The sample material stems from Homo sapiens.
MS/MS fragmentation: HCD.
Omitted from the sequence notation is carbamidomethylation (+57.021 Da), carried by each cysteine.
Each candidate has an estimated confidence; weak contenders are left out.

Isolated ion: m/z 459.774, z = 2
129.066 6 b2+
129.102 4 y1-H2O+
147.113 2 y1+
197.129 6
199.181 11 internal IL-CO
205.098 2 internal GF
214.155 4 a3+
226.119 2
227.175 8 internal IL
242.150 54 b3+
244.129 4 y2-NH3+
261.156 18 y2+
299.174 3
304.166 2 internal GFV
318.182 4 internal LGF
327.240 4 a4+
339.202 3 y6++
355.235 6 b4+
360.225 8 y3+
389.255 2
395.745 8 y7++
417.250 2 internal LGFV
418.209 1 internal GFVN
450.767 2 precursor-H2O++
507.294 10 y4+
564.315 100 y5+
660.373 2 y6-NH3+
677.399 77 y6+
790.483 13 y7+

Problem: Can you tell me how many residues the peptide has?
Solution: It contains 9 residues.

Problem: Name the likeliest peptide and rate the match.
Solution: GAILGFVNK, 99%

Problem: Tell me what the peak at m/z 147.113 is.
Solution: m/z 147.113, ion y1+, the last residue (K), charge 1+.